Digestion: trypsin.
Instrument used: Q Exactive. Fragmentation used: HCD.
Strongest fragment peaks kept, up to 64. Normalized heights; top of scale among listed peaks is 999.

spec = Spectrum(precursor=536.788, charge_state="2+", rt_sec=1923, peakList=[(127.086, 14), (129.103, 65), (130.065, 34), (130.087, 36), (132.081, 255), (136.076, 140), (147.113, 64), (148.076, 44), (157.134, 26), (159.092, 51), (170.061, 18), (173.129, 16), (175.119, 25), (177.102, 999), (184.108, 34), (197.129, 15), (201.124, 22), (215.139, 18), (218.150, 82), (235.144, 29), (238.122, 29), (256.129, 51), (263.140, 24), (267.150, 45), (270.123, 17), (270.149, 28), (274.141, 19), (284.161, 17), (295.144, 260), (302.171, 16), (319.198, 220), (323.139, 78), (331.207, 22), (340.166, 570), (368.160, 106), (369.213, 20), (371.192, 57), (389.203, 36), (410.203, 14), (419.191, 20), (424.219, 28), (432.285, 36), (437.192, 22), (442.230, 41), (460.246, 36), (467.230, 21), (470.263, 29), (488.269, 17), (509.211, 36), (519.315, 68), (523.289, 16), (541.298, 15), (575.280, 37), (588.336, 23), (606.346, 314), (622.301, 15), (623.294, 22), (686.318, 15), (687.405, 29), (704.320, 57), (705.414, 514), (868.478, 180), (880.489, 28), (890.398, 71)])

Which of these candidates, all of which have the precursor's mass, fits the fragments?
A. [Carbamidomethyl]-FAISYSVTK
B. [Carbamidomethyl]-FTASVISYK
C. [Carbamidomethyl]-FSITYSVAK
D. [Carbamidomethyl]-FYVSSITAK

D: [Carbamidomethyl]-FYVSSITAK.

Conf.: fairly high
Fragment matches:
mz,ion
177.102,a1+
340.166,a2+
705.414,y7+
606.346,y6+
319.198,y3+
868.478,y8+
136.076,immonium Y
368.160,b2+
218.150,y2+
519.315,y5+
129.103,y1-H2O+
147.113,y1+
256.129,internal-VSS-H2O
130.087,y1-NH3+
389.203,internal-SSIT
432.285,y4+
687.405,y7-H2O+
235.144,internal-YV-CO
263.140,internal-YV
588.336,y6-H2O+
201.124,y2-NH3+
467.230,b3+
274.141,internal-VSS
215.139,internal-IT
302.171,y3-NH3+
197.129,internal-IT-H2O